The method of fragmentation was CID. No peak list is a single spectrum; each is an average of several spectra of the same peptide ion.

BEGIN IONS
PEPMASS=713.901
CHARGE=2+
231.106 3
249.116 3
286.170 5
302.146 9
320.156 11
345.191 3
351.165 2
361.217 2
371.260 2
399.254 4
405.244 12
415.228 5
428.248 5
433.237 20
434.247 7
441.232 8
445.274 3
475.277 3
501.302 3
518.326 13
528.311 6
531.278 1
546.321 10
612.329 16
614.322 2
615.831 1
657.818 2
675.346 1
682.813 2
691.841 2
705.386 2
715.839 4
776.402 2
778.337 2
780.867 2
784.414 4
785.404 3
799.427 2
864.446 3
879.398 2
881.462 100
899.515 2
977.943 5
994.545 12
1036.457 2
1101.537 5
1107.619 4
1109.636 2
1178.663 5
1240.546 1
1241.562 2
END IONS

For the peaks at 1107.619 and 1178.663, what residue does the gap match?
Difference 71.044, in line with alanine (A) (residue mass 71.037).

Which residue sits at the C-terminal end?
Lysine, i.e. K.

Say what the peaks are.
y4 428.25
y6 612.33
y8 784.41
y9 881.46
y9++ 441.23
y10 994.55
y11 1107.62
y12 1178.66
b2 249.12
b3 320.16
b4 433.24
b5 546.32
y9-NH3 864.45
b2-H2O 231.11
b3-H2O 302.15
b4-H2O 415.23
b5-H2O 528.31
a4 405.24
a5 518.33
parent-NH3++ 705.39
internal-TAL 286.17
internal-TALL 399.25
b4 isotope 434.25
y8 isotope 785.40

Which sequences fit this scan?
FTALLPATPSPSPK (confidence 99%)

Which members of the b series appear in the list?
b2, b3, b4 and b5.